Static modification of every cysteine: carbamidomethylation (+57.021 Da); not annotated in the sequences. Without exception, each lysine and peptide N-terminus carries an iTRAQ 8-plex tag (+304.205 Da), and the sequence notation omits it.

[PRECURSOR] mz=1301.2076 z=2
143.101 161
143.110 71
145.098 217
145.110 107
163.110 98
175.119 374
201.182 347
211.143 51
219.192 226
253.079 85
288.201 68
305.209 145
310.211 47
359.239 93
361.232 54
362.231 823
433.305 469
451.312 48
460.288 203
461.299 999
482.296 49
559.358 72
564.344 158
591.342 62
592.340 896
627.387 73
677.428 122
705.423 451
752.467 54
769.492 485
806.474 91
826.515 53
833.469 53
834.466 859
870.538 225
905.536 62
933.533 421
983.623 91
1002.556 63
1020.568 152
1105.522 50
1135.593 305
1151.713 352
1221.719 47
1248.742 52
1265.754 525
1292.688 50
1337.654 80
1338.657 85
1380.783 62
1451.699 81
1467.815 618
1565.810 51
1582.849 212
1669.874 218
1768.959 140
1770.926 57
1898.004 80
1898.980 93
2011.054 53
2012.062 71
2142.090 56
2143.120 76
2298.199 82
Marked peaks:
175.119  y1
288.201  y2
359.239  y3
460.288  y4
559.358  y5
769.492  y7
870.538  y8
983.623  y9
1151.713  y11
1265.754  y12
1380.783  y13
1467.815  y14
362.231  b1
461.299  b2
592.340  b3
705.423  b4
834.466  b5
933.533  b6
1020.568  b7
752.467  y7-NH3
1002.556  b7-H2O
433.305  a2
564.344  a3
677.428  a4
806.474  a5
905.536  a6
1292.688  parent-NH3 2+
211.143  internal PL
310.211  internal PLV
482.296  internal PLVTA
305.209  intact tag
Candidate: GVMLEVSNSDNPALTPLVTALR [99%]
PTMs: only the fixed ones
Calculated monoisotopic mass: 2600.4150 Da
Intensity explained: 72%
Cleavages seen: 19 of 21
Taxon: Penaeus vannamei
Neutral mass: 2600.401 Da

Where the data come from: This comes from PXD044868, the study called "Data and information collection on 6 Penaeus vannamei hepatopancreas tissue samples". Source organism: Penaeus vannamei. Conditions of this sample: material: hepatopancreas; treatment: white spot syndrome virus infection; time: 12 h post infection. The protease here was trypsin. For these measurements the instrument was Q Exactive HF.